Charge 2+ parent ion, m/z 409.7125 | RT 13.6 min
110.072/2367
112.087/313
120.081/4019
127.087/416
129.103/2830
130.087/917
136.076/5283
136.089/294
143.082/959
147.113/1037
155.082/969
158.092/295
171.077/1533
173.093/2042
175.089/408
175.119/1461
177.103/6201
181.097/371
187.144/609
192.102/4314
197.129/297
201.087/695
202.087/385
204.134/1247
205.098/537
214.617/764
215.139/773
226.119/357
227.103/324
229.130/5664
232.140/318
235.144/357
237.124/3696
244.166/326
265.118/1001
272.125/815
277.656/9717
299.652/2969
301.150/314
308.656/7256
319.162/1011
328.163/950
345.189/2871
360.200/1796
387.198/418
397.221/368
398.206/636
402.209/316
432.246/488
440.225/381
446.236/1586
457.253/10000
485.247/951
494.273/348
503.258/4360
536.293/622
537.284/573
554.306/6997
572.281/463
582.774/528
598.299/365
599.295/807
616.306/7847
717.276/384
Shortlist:
1) YTPPGAGR - 99%
Modifications: none; Formula: C36H55N11O11; Theoretical neutral mass: 817.4083 Da; Matched intensity: 40%; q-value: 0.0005; Neutral mass: 817.410 Da; Order not shown by the fragments: Y1-T2, G5-A6
Marked peaks: 457.253 -> y5, 277.656 -> y6++, 554.306 -> y6, 229.130 -> y5++, 136.076 -> imm(Y), 237.124 -> a2, 360.200 -> y4, 175.119 -> y1, 265.118 -> b2, 537.284 -> y6-NH3, 440.225 -> y5-NH3, 226.119 -> internal PGA, 232.140 -> y2, 112.087 -> imm(R-NH3), 158.092 -> y1-NH3

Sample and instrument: Derived from Homo sapiens. Conditions of this sample: strain: primary bone marrow mesenchymal stem cells; material: extracellular vesicles from conditioned medium; treatment: 3D dynamic aggregate culture; medium: alpha-MEM with 10% EV-depleted fetal bovine serum; extract: PEG precipitation, S-trap digest, high pH reversed-phase fractionation. Cleaved with trypsin. The mass spectrometer was Q Exactive HF.